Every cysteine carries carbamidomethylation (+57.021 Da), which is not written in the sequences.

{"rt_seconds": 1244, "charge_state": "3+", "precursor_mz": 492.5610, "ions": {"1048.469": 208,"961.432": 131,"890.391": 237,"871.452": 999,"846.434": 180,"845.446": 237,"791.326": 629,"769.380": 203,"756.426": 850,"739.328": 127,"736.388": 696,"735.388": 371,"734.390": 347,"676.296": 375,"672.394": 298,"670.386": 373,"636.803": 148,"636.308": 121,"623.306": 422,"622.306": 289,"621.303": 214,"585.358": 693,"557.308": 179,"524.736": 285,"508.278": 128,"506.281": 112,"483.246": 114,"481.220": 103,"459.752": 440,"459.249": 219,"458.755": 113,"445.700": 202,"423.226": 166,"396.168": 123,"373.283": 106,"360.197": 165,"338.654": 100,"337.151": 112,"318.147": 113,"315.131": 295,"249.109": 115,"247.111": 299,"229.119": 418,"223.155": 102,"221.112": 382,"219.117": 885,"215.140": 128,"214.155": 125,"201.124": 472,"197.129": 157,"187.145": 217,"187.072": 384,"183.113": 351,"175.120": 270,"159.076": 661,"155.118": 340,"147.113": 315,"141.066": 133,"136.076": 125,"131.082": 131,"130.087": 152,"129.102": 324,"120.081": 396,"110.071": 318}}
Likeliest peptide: DAQISAVDGCFHR
Estimated confidence: 0.99
Formula: C61H94N20O21S
Precursor error: -0.8 ppm
Share of listed intensity explained: 28%
Precursor neutral mass: 1474.661 Da
Order not fixed by the main ion series: D1-A2, G9-C10, F11-H12
Ions assigned: 110.071 -> imm. H, 120.081 -> imm. F, 159.076 -> a2, 175.120 -> y1, 187.072 -> b2, 315.131 -> b3, 338.654 -> y5(2+), 396.168 -> y6(2+), 445.700 -> y7(2+), 459.249 -> y3, 481.220 -> y8(2+), 524.736 -> y9(2+), 636.308 -> y11-H2O(2+), 636.803 -> y11-NH3(2+), 676.296 -> y5, 791.326 -> y6, 890.391 -> y7, 961.432 -> y8, 1048.469 -> y9

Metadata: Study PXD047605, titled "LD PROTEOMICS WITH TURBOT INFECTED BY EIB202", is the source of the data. Organism: Scophthalmus maximus. The sample: material: liver lipid droplets; time: 48 hours post-injection; treatment: PBS injection (control). Protein digestion was performed with trypsin. Acquisition: HCD on Q Exactive HF.